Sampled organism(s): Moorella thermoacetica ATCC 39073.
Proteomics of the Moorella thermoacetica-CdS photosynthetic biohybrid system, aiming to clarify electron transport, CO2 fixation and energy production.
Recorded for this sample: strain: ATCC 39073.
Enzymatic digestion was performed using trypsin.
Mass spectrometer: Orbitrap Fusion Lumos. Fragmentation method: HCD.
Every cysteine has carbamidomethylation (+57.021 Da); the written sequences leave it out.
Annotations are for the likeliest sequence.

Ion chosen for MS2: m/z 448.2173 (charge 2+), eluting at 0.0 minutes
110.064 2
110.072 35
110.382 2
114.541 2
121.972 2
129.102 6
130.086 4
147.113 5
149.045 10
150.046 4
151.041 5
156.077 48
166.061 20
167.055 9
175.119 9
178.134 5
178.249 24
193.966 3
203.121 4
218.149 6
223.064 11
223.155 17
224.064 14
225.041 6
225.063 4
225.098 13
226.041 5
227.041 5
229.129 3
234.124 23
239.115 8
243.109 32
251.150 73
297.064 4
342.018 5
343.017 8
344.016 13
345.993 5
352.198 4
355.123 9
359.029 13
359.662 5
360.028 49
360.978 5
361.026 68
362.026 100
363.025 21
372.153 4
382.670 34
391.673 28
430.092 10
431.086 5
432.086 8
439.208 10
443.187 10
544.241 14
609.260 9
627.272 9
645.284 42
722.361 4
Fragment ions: 156.077 [y1], 243.109 [y2], 372.153 [y3], 443.187 [y4], 544.241 [y5], 645.284 [y6], 391.673 [y7 2+], 251.150 [b2], 352.198 [b3], 225.098 [y2-H2O], 627.272 [y6-H2O], 382.670 [y7-H2O 2+], 223.155 [a2], 439.208 [precursor-H2O 2+], 239.115 [HT internal], 110.072 [Imm-H]
Interpretation: LHTTAESH, 99%
Modifications: none
Theoretical neutral mass: 894.4195 Da
Mass error: +0.6 ppm
Matched intensity: 42%
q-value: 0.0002
Measured neutral mass: 894.420 Da